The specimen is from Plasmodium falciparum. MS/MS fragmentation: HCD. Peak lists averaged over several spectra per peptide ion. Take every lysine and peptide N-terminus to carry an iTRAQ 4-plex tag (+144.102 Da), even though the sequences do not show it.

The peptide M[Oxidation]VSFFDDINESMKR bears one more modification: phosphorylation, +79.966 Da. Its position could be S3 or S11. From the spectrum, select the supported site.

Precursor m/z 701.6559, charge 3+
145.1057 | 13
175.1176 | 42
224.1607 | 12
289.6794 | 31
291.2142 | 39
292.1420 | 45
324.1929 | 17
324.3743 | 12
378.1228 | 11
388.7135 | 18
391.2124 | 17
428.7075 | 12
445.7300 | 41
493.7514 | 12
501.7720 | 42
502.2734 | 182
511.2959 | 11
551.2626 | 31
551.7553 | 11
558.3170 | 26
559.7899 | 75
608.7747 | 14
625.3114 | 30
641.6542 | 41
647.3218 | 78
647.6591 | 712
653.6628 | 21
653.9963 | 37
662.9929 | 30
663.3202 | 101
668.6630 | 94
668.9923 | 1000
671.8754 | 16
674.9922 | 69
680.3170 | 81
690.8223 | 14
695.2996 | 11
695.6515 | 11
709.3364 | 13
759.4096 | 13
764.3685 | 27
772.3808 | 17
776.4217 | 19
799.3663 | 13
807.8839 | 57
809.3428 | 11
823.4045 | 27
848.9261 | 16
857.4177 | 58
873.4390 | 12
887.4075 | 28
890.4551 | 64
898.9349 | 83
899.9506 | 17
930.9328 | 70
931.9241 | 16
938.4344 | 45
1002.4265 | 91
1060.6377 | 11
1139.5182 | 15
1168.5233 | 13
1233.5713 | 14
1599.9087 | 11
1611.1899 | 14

The site is S11, that is, M[Oxidation]VSFFDDINES[Phospho]MKR. S11 accounts for y(7) 2+ at 551.2626, b(4) at 625.3114 and b(7) at 1002.4265, which S3 cannot do.

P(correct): 99%
Marked peaks: y(1) +R = 175.1176, y(2) 2+ +K = 224.1607, y(3) 2+ +M = 289.6794, y(7) 2+ = 551.2626, y(8) 2+ +D = 608.7747, b(1) +M[Oxidation] = 292.1420, b(2) +V = 391.2124, b(4) +SF = 625.3114, b(5) +F = 772.3808, b(6) +D = 887.4075, b(7) +D = 1002.4265, y(4)-H3PO4 2+ = 324.1929, y(5)-H3PO4 = 776.4217, y(5)-H3PO4 2+ = 388.7135, y(6)-H3PO4 = 890.4551, y(6)-H3PO4 2+ = 445.7300, y(7)-H3PO4 2+ = 502.2734, y(8)-H3PO4 2+ = 559.7899, y(11)-H3PO4 2+ = 764.3685, y(12)-H3PO4 2+ = 807.8839, y(13)-H3PO4 2+ = 857.4177, b(6)-CH4SO = 823.4045, b(7)-CH4SO = 938.4344, precursor-H3PO4 3+ = 668.9923, precursor-CH4SO 3+ = 680.3170, precursor-H2O 3+ = 695.6515, internal FDD = 378.1228, tag ion = 145.1057, y(7) 2+ iso1 = 551.7553